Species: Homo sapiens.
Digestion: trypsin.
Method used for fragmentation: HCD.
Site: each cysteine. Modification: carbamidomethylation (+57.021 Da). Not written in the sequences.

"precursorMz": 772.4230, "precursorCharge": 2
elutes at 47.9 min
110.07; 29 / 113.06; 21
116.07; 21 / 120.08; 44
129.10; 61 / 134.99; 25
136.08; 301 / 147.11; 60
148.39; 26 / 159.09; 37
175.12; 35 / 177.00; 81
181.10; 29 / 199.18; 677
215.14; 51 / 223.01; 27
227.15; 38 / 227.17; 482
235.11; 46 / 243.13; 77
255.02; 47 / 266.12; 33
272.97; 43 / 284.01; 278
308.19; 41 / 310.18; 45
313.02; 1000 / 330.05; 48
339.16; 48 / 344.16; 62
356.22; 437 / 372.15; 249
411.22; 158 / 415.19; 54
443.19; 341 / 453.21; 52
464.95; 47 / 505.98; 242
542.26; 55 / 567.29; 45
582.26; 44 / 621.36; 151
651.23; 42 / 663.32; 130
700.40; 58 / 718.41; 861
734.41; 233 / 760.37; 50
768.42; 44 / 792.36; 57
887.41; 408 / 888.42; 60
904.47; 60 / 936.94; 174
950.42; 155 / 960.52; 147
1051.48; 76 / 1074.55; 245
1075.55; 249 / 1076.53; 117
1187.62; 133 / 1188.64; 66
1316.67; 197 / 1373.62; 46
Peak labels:
718.41  y6+
199.18  a2+
227.17  b2+
356.22  b3+
136.08  immonium Y
411.22  y3+
621.36  y5+
960.52  y9+
243.13  internal IE
129.10  y1-H2O+
147.11  y1+
700.40  y6-H2O+
215.14  internal LT
310.18  y2+
308.19  internal PPL
Peptide call: IIELN(+0.98)GGQPPLTYK (high, 85%) / IIELNGGQPPLTYK isolated at M+1 (very low, 10%)
Calculated mass: 1542.8294 Da | Mass error: +1.4 ppm | Share of listed intensity explained: 39% | Bonds covered: 8 of 13 | From protein: Cryptochrome-1 (CRY1, Q16526) | Species: Homo sapiens | Measured neutral mass: 1542.831 Da | Order not fixed by the main ion series: L4-N5, G6-Q8, P10-L11